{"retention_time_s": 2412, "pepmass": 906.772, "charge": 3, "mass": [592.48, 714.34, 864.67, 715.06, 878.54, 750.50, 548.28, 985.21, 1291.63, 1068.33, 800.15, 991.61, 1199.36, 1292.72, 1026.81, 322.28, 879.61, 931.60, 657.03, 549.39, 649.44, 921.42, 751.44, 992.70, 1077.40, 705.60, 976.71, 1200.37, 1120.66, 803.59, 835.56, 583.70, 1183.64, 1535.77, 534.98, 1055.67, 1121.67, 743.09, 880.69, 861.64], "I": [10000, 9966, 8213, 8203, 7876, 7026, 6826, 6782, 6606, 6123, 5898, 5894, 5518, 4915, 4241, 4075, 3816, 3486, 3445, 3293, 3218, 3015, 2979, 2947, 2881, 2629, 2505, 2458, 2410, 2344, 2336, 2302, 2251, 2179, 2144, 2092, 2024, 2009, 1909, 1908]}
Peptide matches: {"(+304.21)-REVNQHDEDGNELQTTPEFR": "99%"}
Theoretical neutral mass: 2717.2948 Da
Explained intensity: 83%
Cleavages seen: 13 of 19
Observed mass: 2717.294 Da
Stretches of unproven order: R1-N4, E8-D9, P17-E18, F19-R20
Explained peaks: 322.28 y2+ | 534.98 b6++ | 548.28 y4+ | 549.39 y4+ iso1 | 592.48 b7++ | 649.44 y5+ | 657.03 b8++ or b14+++ | 705.60 b9-H2O++ | 714.34 b9++ | 743.09 b10++ | 750.50 y6+ | 751.44 y6+ iso1 | 800.15 b11++ | 803.59 b4+ | 864.67 b12++ | 878.54 y7+ | 879.61 y7+ iso1 | 921.42 b13++ | 931.60 b5+ | 985.21 b14++ | 991.61 y8+ | 992.70 y8+ iso1 | 1026.81 b15-H2O++ | 1077.40 b16-H2O++ or b16-NH3++ | 1120.66 y9+ | 1121.67 y9+ iso1 | 1183.64 b7+ | 1199.36 b18++ | 1291.63 y11+ | 1292.72 y11+ iso1 | 1535.77 y13+

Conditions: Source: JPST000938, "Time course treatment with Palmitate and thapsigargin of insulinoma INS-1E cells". This one is from Rattus rattus. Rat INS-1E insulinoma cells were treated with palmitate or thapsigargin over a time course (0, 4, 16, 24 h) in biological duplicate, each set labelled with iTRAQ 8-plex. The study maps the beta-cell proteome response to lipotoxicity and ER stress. Protein cleavage by trypsin. Fragmentation: CID; instrument: LTQ Orbitrap Velos. Fragment masses are of low resolution, good to about 0.5 m/z.